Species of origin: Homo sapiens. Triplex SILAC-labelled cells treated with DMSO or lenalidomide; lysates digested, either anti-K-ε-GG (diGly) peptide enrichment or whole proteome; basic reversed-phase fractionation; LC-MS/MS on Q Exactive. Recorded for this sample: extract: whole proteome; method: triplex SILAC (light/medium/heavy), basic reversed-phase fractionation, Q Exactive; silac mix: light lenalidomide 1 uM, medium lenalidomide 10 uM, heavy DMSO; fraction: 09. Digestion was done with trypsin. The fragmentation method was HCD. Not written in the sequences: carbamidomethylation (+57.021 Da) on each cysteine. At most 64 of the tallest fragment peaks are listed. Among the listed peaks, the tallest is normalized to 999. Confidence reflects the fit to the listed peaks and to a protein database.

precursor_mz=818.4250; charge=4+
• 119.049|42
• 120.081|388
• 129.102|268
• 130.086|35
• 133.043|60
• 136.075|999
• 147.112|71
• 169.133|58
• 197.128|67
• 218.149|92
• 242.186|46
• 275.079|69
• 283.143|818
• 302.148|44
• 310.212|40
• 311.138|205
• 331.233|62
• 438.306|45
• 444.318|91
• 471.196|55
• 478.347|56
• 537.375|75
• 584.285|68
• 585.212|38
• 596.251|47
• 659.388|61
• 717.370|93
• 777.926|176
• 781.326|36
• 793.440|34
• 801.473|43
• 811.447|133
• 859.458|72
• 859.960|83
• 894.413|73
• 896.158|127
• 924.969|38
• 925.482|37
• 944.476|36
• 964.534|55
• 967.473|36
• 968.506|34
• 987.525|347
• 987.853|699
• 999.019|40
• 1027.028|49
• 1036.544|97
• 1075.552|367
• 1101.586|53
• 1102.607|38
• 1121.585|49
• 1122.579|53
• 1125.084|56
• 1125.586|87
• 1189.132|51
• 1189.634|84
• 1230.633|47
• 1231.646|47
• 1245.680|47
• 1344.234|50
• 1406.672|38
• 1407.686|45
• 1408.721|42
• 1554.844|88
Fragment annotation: y1 +K = 147.11; y2 +A = 218.15; y3 +L = 331.23; y4 +I = 444.32; y7 +LED = 801.47; y8 +Y = 964.53; y9 +H = 1101.59; y10 +E = 1230.63; y13 +PVK = 1554.84; y13++ = 777.93; y14++ +Y = 859.46; y15++ +M = 924.97; y17++ +GF = 1027.03; y18++ +P = 1075.55; y18+++ = 717.37; y19++ +V = 1125.08; y20++ +K = 1189.13; y21++ +I = 1245.68; y23+++ +PV = 896.16; y25+++ +GC = 968.51; y26+++ +G = 987.53; y27+++ +F = 1036.54; b2 +YF = 311.14; b5 +GGC = 585.21; b7 +PV = 781.33; b8 +I = 894.41; b10 +KV = 1121.59; y1-H2O = 129.10; y1-NH3 = 130.09; a2 = 283.14; int PV-CO = 169.13; int PV = 197.13; int IK = 242.19; int GGC = 275.08; int PGF = 302.15; int PVI = 310.21; int PVIK = 438.31; int PVIKV = 537.38; int PGFMY = 596.25; Imm-F = 120.08; Imm-C(cam) = 133.04; Imm-Y = 136.08; y14++ iso1 = 859.96; y26+++ iso1 = 987.85; b10 iso1 = 1122.58; y19++ iso1 = 1125.59; y20++ iso1 = 1189.63; y10 iso1 = 1231.65
Proposed sequence: YFGGCPVIKVPGFMYPVKEHYLEDILAK
Confidence: 99%
Next best: none
Formula: C156H232N34O39S2
Calculated monoisotopic mass: 3269.6657 Da
Precursor error: +1.6 ppm
Protein's organism: Homo sapiens